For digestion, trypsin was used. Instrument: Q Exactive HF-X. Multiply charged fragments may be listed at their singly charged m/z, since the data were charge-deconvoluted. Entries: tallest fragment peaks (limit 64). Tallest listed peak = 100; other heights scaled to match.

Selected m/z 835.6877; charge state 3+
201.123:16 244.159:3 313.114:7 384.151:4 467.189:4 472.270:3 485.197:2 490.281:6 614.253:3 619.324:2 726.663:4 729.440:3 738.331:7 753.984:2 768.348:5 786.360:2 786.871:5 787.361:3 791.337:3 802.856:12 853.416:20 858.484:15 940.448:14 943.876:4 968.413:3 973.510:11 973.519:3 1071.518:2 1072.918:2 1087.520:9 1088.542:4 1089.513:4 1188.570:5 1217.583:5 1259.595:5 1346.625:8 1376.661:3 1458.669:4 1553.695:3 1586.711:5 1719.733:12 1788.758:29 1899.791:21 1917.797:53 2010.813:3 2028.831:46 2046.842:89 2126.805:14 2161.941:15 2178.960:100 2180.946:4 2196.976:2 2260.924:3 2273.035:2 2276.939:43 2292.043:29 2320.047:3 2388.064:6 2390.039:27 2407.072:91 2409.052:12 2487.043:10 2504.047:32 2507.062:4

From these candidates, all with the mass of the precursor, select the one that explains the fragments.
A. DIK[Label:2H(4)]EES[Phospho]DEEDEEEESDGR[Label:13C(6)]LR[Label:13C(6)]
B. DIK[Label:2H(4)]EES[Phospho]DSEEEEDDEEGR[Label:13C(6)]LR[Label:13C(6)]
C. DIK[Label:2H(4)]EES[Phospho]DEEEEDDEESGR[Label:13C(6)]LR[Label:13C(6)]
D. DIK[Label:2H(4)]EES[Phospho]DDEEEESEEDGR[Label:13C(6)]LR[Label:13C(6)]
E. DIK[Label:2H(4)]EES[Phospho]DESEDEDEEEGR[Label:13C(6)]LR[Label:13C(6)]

Option C.

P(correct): 99%
Annotated peaks: 2178.960 is y18-H3PO4 | 2046.842 is y17-H3PO4 | 1917.797 is y16-H3PO4 | 2276.939 is y18 | 1788.758 is y15-H3PO4 | 2292.043 is y19-H3PO4 | 2390.039 is y19 | 201.123 is a2 | 858.484 is y7 | 2126.805 is y17-H2O | 802.856 is y13^2 | 1719.733 is y14 | 973.510 is y8 | 1346.625 is y11 | 738.331 is y12^2 | 490.281 is b4 | 1586.711 is y13-H2O | 1217.583 is y10 | 1088.542 is y9 | 943.876 is y15^2 | 729.440 is y6 | 472.270 is b4-H2O | 619.324 is b5 | 1071.518 is y9-NH3 | 1072.918 is y17^2